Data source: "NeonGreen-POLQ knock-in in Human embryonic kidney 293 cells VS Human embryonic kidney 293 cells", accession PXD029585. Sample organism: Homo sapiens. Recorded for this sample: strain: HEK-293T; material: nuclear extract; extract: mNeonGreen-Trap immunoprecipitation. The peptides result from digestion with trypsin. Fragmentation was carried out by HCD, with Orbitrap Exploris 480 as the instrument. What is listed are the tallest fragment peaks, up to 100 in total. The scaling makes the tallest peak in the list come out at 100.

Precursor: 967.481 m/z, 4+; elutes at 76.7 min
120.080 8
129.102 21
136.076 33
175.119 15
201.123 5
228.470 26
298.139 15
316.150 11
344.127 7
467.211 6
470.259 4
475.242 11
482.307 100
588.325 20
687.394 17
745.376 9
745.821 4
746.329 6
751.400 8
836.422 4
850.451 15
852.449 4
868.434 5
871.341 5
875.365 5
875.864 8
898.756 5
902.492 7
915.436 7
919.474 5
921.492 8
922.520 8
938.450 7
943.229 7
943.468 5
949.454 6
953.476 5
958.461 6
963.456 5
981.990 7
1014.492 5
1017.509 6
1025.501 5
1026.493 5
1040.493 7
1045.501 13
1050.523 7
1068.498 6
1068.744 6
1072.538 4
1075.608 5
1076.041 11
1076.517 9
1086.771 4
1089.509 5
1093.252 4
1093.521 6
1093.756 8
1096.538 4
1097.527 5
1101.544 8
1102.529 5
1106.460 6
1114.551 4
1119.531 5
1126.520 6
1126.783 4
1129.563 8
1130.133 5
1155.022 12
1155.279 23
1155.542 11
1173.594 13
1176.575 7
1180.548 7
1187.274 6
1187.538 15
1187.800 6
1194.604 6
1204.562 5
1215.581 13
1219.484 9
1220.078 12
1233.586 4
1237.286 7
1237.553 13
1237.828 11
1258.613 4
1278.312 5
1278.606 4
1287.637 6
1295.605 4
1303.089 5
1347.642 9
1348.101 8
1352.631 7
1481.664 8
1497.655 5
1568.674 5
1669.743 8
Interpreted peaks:
y1	175.119
y4	482.307
y8	915.436
y9	1014.492
y10	1101.544
y11	1215.581
y12	1352.631
y18(2+)	981.990
y19(2+)	1025.501
y20(2+)	1076.041
y23(2+)	1233.586
y25(2+)	1347.642
y25(3+)	898.756
y30(3+)	1114.551
b3	316.150
b9	1045.501
b10	1173.594
b3-H2O	298.139
b7-H3PO4	751.400
b10-H3PO4	1075.608
a9	1017.509
internal PMD	344.127
internal PRS[Phospho]PVK	745.376
Matches: {"DSLLPRS[Phospho]PVKPMDSITSPSIAELHNSVTNCDPPLR": "probable"}
Calculated mass: 3865.8744 Da
Bonds covered: 15 of 34
Protein: Zinc finger E-box-binding homeobox 2 (ZEB2, O60315)
Position in protein: 725-759
Protein's organism: Homo sapiens
Measured neutral mass: 3865.895 Da
Order not shown by the fragments: D1-L3, L4-P5, R6-V9, P11-M12, D13-I15, P18-L23, T28-D31, P32-L34